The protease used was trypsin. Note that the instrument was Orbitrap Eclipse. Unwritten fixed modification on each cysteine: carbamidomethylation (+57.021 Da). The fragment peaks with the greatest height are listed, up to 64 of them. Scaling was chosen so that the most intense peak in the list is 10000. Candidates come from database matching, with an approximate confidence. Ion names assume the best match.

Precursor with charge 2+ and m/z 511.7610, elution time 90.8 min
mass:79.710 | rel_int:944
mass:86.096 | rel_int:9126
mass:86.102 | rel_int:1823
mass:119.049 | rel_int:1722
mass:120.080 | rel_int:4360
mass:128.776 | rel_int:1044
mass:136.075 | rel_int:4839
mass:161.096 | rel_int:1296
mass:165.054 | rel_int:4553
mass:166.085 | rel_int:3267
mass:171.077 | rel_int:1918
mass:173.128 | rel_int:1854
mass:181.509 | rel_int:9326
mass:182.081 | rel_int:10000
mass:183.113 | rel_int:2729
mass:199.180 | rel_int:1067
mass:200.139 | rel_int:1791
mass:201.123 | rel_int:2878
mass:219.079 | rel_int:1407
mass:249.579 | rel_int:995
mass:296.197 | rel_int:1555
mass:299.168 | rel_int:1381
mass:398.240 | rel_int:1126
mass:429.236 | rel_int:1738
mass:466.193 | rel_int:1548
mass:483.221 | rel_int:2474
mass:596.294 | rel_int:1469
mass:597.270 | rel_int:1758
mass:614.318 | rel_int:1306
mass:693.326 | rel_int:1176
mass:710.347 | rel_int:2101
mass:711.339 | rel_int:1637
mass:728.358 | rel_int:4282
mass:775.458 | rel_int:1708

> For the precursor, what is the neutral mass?
Evaluating 2 × (m/z − 1.00728) gives 1021.507 Da.

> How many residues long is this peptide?
Its length is 9 residues.

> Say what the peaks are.
182.08 y1, 201.12 b2, 429.24 b4, 614.32 b6, 728.36 b7, 183.11 b2-H2O, 296.20 b3-H2O, 596.29 b6-H2O, 710.35 b7-H2O, 711.34 b7-NH3, 173.13 a2, 86.10 immonium L/I, 136.08 immonium Y

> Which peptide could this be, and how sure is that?
LSLDGQNIY - firm

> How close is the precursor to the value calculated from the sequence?
Against the calculated m/z of 511.7613, the error is -0.6 ppm.

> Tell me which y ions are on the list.
y1.

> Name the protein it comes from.
Polypyrimidine tract-binding protein 1 (PTBP1, P26599), residues 239 to 247.

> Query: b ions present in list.
b2, b4, b6 and b7.